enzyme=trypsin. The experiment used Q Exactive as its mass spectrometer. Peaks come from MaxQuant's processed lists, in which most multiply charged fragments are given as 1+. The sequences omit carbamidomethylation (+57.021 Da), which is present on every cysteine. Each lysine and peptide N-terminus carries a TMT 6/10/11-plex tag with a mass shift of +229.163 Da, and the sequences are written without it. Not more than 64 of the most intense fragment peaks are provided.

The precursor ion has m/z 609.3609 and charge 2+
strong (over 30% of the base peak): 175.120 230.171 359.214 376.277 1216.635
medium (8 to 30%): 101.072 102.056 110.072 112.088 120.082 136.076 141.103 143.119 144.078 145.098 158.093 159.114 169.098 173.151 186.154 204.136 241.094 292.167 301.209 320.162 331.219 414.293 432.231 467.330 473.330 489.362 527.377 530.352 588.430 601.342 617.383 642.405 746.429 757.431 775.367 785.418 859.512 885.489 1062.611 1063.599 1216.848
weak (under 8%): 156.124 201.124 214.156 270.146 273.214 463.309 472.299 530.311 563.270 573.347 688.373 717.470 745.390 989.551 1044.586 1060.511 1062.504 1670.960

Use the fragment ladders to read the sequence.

The neutral mass calculated from the precursor m/z 609.3609 and charge 2+ is 1216.707 Da.

y series, C-terminal end first, starting from the mass of water plus a proton (19.018):
y1 376.277: +357.259 = K(+229.16)
y2 473.330: +97.053 = P
y3 530.352: +57.022 = G
y4 617.383: +87.031 = S
y5 746.429: +129.046 = E
y6 859.512: +113.083 = L/I
Step from the last y ion to MH+: 358.20 = E with the terminal +229.16

b series from the N-terminal end, starting value H+ (1.007):
b1 359.214: +358.207 = E with the terminal +229.16
b2 472.299: +113.085 = L/I
b3 601.342: +129.043 = E
b4 688.373: +87.031 = S
b5 745.390: +57.017 = G
Step from the last b ion to MH+ less water: 454.31 = a mass that would fit K(+229.16) + P

EIESGPK, calculated mass 1216.707 Da, is the peptide that was matched. Telling L from I takes more than these masses.

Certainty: secure, 99%
Peak assignments: 102.056 E immonium; 230.171 tag ion; 331.219 a1; 359.214 b1; 376.277 y1; 472.299 b2; 473.330 y2; 530.352 y3; 573.347 a3; 601.342 b3; 617.383 y4; 688.373 b4; 745.390 b5; 746.429 y5; 859.512 y6